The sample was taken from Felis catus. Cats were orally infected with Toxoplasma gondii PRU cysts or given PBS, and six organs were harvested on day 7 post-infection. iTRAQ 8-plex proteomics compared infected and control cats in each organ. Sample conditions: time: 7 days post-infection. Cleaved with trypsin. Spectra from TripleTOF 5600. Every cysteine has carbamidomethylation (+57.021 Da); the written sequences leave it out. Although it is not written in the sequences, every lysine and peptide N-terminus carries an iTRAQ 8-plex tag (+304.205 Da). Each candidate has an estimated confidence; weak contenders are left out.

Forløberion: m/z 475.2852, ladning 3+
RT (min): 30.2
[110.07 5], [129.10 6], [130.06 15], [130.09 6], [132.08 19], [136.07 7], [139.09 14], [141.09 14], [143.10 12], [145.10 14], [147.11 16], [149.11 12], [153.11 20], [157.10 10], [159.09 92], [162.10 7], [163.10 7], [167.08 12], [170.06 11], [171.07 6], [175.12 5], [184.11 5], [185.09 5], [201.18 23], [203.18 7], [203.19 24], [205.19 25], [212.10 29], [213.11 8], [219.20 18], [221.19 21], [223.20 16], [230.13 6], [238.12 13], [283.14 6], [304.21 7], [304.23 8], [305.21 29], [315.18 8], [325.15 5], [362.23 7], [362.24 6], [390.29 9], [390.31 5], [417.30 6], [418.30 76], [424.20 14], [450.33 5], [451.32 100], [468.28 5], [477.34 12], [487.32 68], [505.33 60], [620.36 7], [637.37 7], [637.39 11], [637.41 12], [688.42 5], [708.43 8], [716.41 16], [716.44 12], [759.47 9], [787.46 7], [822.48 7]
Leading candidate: LSPNAWK [almost certain]
PTMs: only the fixed ones | Calculated mass: 1422.8445 Da | Error: -7.5 ppm | Share of listed intensity explained: 55% | Bond coverage: 6 of 6 | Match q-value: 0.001 | Protein: 2,4-dienoyl-CoA reductase 1 (NADK, A0ABI7YMC4) | Taxon: Felis catus | Order not shown by the fragments: none
Ions assigned: 157.10 is int SP-CO | 159.09 is W immonium | 167.08 is int SP-H2O | 184.11 is int PN-CO | 185.09 is int SP | 212.10 is int PN | 305.21 is cleaved tag | 390.29 is a1 | 418.30 is b1 | 451.32 is y1 | 477.34 is a2 | 487.32 is b2-H2O | 505.33 is b2 | 620.36 is y2-NH3 | 637.39 is y2 | 708.43 is y3 | 716.41 is b4 | 759.47 is a5 | 787.46 is b5 | 822.48 is y4